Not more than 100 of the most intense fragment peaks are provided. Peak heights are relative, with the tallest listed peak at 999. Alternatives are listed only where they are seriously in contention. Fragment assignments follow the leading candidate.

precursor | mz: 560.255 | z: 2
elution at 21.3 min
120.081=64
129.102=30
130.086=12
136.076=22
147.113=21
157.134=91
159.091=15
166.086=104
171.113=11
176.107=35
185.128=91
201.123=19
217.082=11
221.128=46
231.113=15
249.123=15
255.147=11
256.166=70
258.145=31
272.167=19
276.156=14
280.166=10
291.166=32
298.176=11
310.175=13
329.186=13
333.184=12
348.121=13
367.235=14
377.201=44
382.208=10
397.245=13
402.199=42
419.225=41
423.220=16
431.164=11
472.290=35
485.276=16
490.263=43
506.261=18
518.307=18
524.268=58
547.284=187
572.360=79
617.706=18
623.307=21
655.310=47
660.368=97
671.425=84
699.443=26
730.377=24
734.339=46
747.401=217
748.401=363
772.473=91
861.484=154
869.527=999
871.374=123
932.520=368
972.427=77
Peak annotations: 120.081 is imm F, 129.102 is y1-H2O, 130.086 is y1-NH3, 147.113 is y1, 221.128 is a2, 231.113 is b2-H2O, 249.123 is b2, 258.145 is y2-H2O, 276.156 is y2, 377.201 is y3, 506.261 is y4-H2O, 524.268 is y4, 655.310 is y5, 871.374 is y7, 972.427 is y8
Likeliest peptide: FTSEMFTEK, 90%
Share of listed intensity explained: 14%; Cleavages seen: 7 of 8; Neutral mass: 1118.495 Da

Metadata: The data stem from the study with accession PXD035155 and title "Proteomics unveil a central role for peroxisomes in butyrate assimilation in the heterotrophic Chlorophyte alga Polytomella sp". The sample material stems from Polytomella sp. SAG 198.80. Protein digestion was performed with trypsin. The mass spectrometer was Q Exactive HF.